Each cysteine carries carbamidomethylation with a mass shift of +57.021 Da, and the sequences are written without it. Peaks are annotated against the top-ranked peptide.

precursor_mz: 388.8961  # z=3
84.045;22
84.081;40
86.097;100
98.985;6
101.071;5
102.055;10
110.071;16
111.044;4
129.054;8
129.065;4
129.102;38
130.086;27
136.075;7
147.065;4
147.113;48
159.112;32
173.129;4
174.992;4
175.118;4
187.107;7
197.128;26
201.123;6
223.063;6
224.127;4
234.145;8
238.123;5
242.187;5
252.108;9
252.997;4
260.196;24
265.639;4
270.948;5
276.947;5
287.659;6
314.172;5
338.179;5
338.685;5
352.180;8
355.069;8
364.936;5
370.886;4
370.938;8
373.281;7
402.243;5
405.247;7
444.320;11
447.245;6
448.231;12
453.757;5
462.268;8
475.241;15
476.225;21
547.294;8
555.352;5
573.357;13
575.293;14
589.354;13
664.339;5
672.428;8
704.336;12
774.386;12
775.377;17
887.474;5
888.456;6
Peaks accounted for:
y1 +K	147.113
y2 +I	260.196
y3 +I	373.281
y4 +A	444.320
y5 +E	573.357
y6 +V	672.428
y7^2 +H	405.247
y8^2 +N	462.268
y1-H2O	129.102
y1-NH3	130.086
y2-H2O	242.187
y5-H2O	555.352
y8-NH3^2	453.757
b3-H2O	338.179
b4-H2O	475.241
b4-NH3	476.225
b4-H2O^2	238.123
b5-NH3	575.293
b5-H2O^2	287.659
b6-NH3	704.336
b6-H2O^2	352.180
b7-H2O	774.386
b7-NH3	775.377
b8-H2O	887.474
b8-NH3	888.456
a1	101.071
int. NH	252.108
int. EAI	314.172
E-H2O immonium	84.045
K-NH3 immonium	84.081
L/I immonium	86.097
E immonium	102.055
H immonium	110.071
ID: QLNHVEAIIK
Posterior probability: 0.99
Not ruled out: none
Modifications: none
Error: +0.2 ppm
Intensity explained: 70%
Source protein: Signal recognition particle protein (ffh, A0ABN3Z955)
Taxon: Bacillus atrophaeus
Residues whose order the peaks leave open: Q1-L2

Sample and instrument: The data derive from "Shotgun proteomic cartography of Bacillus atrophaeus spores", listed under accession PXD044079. Species of origin: Bacillus atrophaeus ATCC 9372. Proteolytic enzyme: trypsin. Mass spectrometer: Q Exactive HF.